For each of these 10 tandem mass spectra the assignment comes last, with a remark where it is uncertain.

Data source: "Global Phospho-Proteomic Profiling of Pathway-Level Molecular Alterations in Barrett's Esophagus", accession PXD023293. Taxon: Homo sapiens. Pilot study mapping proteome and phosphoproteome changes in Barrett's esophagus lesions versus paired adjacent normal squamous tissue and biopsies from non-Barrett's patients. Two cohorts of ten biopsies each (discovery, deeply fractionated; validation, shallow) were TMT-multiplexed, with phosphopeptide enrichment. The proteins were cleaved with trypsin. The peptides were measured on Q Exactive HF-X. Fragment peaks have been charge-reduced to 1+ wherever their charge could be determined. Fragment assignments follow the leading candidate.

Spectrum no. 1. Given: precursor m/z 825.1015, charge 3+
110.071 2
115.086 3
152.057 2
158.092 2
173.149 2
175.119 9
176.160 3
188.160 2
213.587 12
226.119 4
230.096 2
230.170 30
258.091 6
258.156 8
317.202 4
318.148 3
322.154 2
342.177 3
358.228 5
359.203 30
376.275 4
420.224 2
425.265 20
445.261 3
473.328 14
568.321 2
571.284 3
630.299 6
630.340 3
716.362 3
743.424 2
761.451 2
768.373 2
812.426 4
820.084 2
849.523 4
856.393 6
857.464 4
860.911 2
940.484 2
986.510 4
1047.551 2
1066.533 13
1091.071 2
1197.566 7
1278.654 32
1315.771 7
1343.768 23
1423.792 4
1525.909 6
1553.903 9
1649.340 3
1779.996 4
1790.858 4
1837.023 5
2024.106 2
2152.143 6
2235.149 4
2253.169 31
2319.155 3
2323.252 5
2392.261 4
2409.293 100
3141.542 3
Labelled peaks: y1-NH3 158.092; y1 175.119; whole tag 230.170; y2-CH4SO 258.156; b1 317.202; y2 322.154; b2 445.261; y5-CH4SO 630.299; b4 630.340; b5 743.424; y7-CH4SO 856.393; b6 857.464; b7 986.510; y9-CH4SO 1066.533; a8 1315.771; b8 1343.768; b9-NH3 1423.792; a10 1525.909; b10 1553.903; b12 1779.996; b13 1837.023; b15 2152.143
Plausible peptides:
  (tmt)-SQGQLNEK(tmt)PLPEGWEM(ox)R [0.99]
PTMs: a TMT 6/10/11-plex tag on the N-terminus, a TMT 6/10/11-plex tag on K8 and oxidation on M16
Molecular formula: C102[13C]8H175N27[15N]2O33S
Matched intensity: 32%
Taxon: Homo sapiens
Residues the ladder does not order: G3-Q4, P9-L10, P11-E12, W14-E15

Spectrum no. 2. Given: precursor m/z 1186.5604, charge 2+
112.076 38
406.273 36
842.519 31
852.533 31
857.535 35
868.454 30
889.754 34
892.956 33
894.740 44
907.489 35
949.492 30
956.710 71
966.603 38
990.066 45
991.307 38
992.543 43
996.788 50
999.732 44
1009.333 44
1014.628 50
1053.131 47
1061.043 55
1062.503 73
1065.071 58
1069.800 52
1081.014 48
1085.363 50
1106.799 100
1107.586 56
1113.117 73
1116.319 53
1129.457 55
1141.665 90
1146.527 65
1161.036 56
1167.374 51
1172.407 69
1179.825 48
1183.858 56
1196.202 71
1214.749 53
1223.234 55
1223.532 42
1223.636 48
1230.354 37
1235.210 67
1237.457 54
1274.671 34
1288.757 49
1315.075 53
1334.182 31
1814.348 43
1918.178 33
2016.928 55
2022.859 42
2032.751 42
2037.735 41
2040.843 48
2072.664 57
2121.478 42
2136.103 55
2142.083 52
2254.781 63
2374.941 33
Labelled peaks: b7 1107.586
Plausible peptides:
  (tmt)-VFQEC(cam)LTYDGEM(ox)DYK(tmt) [0.60]

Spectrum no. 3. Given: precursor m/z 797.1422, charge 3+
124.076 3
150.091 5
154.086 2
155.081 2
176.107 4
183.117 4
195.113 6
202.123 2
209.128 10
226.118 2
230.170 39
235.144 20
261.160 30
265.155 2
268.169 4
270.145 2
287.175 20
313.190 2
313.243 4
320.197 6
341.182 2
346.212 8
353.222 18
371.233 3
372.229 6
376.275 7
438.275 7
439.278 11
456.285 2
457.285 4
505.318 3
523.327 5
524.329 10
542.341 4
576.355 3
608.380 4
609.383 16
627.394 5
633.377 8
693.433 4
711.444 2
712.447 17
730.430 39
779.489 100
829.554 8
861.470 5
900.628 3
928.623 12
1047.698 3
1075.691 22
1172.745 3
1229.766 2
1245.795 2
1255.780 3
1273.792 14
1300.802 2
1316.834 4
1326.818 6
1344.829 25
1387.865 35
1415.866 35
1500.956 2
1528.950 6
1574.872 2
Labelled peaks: internal PGA 226.118; whole tag 230.170; internal PTA 270.145; internal PTAA 341.182; y1 376.275; y2 505.318; y3 576.355; y4 633.377; y5 730.430; b3 829.554; y6 861.470; a4 900.628; b4 928.623; a5 1047.698; b5 1075.691; b6 1172.745; a7 1245.795; b7-H2O 1255.780; b7 1273.792; a8 1316.834; b8-H2O 1326.818; b8 1344.829; a9 1387.865; b9 1415.866; a10 1500.956; b10 1528.950
Plausible peptides:
  (tmt)-LK(tmt)EVFPTAALMPGAEK(tmt) [0.99]
PTMs: a TMT 6/10/11-plex tag on the N-terminus, a TMT 6/10/11-plex tag on K2 and a TMT 6/10/11-plex tag on K16
Molecular formula: C102[13C]12H188N21[15N]3O28S
Matched intensity: 45%
Taxon: Homo sapiens
Residues the ladder does not order: L1-E3

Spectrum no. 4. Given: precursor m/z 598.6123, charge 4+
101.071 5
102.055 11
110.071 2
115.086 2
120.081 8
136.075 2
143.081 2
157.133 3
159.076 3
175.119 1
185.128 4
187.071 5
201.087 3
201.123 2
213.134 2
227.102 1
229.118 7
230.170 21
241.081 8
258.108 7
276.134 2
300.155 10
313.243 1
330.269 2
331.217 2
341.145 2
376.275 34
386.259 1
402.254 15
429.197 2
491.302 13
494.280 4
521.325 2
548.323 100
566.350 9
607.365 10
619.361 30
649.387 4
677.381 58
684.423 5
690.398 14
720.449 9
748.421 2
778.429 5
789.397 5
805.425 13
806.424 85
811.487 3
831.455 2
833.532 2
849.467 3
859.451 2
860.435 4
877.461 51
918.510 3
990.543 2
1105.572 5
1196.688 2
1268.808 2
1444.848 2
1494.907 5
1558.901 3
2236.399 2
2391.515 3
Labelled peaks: imm Q 101.071; imm E 102.055; imm Y 136.075; whole tag 230.170; y1 376.275; b2 494.280; b3 607.365; y4-CH4SO 684.423; b4 720.449; y4 748.421; b5 833.532; y7-CH4SO 1268.808; y9-CH4SO 1494.907; y9 1558.901
Plausible peptides:
  (tmt)-YTIIIPENLK(tmt)PQM(ox)K(tmt) [0.90]
PTMs: a TMT 6/10/11-plex tag on the N-terminus, a TMT 6/10/11-plex tag on K10, oxidation on M13 and a TMT 6/10/11-plex tag on K14
Molecular formula: C102[13C]12H190N21[15N]3O28S
Matched intensity: 18%
Taxon: Homo sapiens
Residues the ladder does not order: Y1-T2, P6-K10, P11-M13

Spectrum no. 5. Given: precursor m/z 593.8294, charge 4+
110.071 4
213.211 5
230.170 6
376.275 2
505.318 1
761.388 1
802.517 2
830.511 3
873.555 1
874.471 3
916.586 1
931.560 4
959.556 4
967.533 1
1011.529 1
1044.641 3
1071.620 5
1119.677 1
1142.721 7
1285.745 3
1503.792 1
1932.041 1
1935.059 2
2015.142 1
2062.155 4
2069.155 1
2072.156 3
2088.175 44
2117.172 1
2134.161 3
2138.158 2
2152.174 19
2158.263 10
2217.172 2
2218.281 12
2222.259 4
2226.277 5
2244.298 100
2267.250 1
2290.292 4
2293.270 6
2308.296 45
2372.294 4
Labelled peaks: whole tag 230.170; y1 376.275; y2 505.318; a3 802.517; b3 830.511; a4 931.560; b4 959.556; y5 1119.677; p 2372.294
Plausible peptides:
  (tmt)-K(tmt)NEEM(ox)M(ox)EQK(tmt)EK(tmt) [0.90]
PTMs: a TMT 6/10/11-plex tag on the N-terminus, a TMT 6/10/11-plex tag on K1, oxidation on M5, oxidation on M6, a TMT 6/10/11-plex tag on K9 and a TMT 6/10/11-plex tag on K11
Molecular formula: C89[13C]16H178N20[15N]4O32S2
Matched intensity: 8%
Taxon: Homo sapiens
Residues the ladder does not order: K1-E3, E7-K9

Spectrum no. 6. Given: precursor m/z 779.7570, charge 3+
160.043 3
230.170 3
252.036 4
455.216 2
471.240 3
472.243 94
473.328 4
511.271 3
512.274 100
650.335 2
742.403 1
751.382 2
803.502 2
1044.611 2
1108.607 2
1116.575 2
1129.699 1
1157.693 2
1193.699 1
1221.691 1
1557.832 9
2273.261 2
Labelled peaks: whole tag 230.170; y2 473.328; y10-NH3++ 650.335; b3 803.502; b6-CH4SO 1044.611; b6 1108.607; y8 1116.575; b7-CH4SO 1157.693; a7 1193.699; b7 1221.691
Plausible peptides:
  (tmt)-TK(tmt)DM(ox)ASLPSESNEPK(tmt) [0.90]
PTMs: a TMT 6/10/11-plex tag on the N-terminus, a TMT 6/10/11-plex tag on K2, oxidation on M4 and a TMT 6/10/11-plex tag on K15
Molecular formula: C91[13C]12H172N21[15N]3O34S
Matched intensity: 9%
Taxon: Homo sapiens
Residues the ladder does not order: T1-D3, M4-S6, P8-E13, P14-K15

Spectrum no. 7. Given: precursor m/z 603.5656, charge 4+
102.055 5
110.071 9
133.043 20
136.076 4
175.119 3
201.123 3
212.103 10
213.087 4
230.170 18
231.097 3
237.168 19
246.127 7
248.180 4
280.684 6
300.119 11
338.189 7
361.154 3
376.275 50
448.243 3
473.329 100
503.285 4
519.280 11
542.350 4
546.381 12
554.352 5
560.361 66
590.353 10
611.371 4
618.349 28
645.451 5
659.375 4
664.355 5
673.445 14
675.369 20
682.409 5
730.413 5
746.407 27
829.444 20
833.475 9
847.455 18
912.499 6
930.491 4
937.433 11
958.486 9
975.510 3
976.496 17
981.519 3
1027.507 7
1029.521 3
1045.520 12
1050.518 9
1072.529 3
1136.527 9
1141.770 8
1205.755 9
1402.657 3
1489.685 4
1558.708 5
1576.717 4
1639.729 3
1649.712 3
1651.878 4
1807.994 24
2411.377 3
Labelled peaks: imm H 110.071; imm C(cam) 133.043; whole tag 230.170; y1 376.275; y3 546.381; y4 645.451; b5 937.433; b6 1050.518; b10-H2O 1402.657; b11-H2O 1489.685; b12-H2O 1649.712
Plausible peptides:
  (tmt)-HC(cam)C(cam)IHLPDGTSC(cam)VVAVK(tmt) [0.90]
PTMs: a TMT 6/10/11-plex tag on the N-terminus, carbamidomethylation on C2, carbamidomethylation on C3, carbamidomethylation on C12 and a TMT 6/10/11-plex tag on K17
Molecular formula: C97[13C]8H173N27[15N]2O29S3
Matched intensity: 20%
Taxon: Homo sapiens
Residues the ladder does not order: H1-H5, P7-V13, A15-V16

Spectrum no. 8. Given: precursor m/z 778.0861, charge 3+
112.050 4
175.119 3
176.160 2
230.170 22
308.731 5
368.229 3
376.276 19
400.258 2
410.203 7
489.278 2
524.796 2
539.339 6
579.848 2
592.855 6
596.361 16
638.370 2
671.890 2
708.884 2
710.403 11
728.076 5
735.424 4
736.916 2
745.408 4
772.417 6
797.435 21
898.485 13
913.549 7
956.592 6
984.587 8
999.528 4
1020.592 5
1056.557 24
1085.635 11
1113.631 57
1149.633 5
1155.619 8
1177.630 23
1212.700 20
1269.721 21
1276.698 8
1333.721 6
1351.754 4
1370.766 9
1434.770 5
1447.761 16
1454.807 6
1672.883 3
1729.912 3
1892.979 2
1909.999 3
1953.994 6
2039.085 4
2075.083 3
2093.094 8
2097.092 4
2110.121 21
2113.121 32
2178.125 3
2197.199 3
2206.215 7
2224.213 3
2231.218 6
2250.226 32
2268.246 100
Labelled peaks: whole tag 230.170; y1 376.276; b4++ 489.278; b5++ 524.796; y2 539.339; y3 596.361; b9-H2O++ 708.884; y4 710.403; p-NH3+++ 772.417; y5 797.435; y6 898.485; b4-CH4SO 913.549; b5-CH4SO 984.587; y7 999.528; y8 1056.557; b6-CH4SO 1113.631; a6 1149.633; y9 1155.619; b6 1177.630; b7-CH4SO 1212.700; b8-CH4SO 1269.721; b7 1276.698; b8 1333.721; b9-CH4SO 1370.766; b9 1434.770; b12-CH4SO 1672.883; b13-CH4SO 1729.912; b14-CH4SO 1892.979
Plausible peptides:
  (tmt)-M(ox)K(tmt)ENAEVGTTSNGYK(tmt) [0.99]
PTMs: a TMT 6/10/11-plex tag on the N-terminus, oxidation on M1, a TMT 6/10/11-plex tag on K2 and a TMT 6/10/11-plex tag on K15
Molecular formula: C91[13C]12H169N22[15N]3O33S
Matched intensity: 50%
Taxon: Homo sapiens
Residues the ladder does not order: M1-N4

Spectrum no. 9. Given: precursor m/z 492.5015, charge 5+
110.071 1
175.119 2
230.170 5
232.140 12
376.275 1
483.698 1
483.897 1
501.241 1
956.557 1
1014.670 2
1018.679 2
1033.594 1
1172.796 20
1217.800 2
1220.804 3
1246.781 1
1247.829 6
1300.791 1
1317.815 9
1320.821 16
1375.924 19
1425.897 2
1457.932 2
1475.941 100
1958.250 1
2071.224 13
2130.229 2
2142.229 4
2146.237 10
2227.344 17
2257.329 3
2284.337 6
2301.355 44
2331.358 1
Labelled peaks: y1 175.119; whole tag 230.170; y2 232.140; y5 501.241; b5 1033.594; y9 1425.897; b9 1958.250; b12 2227.344
Plausible peptides:
  (tmt)-SEEK(tmt)TPIK(tmt)K(tmt)PGDGR [0.90]
PTMs: a TMT 6/10/11-plex tag on the N-terminus, a TMT 6/10/11-plex tag on K4, a TMT 6/10/11-plex tag on K8 and a TMT 6/10/11-plex tag on K9
Molecular formula: C97[13C]16H192N24[15N]4O31
Matched intensity: 13%
Taxon: Homo sapiens
Residues the ladder does not order: S1-T5, P6-K9, P10-D12

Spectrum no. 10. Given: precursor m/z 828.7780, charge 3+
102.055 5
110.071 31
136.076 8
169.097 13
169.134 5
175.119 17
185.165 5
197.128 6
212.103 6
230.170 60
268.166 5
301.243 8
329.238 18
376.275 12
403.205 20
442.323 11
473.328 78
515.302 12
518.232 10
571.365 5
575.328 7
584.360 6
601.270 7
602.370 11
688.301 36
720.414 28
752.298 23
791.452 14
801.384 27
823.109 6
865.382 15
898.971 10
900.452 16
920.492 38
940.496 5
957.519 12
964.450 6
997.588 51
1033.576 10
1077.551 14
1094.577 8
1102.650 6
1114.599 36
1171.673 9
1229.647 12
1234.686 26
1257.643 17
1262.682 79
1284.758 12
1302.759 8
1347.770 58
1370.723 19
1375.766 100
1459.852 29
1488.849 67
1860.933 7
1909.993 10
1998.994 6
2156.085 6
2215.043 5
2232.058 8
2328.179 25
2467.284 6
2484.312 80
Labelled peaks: imm E 102.055; imm H 110.071; imm Y 136.076; y1 175.119; whole tag 230.170; a1 301.243; b1 329.238; b2 442.323; b3 571.365; y5 575.328; p-NH3+++ 823.109; b6-NH3 940.496; b6 957.519; b7-NH3 1077.551; b7 1094.577; y10 1114.599; a8 1229.647; b8 1257.643; b9 1370.723; b14 1909.993; y18 2156.085; p 2484.312
Plausible peptides:
  (tmt)-VIEDRDHYIPNTLNPVFGR [0.99]
PTMs: a TMT 6/10/11-plex tag on the N-terminus
Molecular formula: C109[13C]4H175N30[15N]O32
Matched intensity: 30%
Taxon: Homo sapiens
Residues the ladder does not order: D4-D6, P10-N14, P15-G18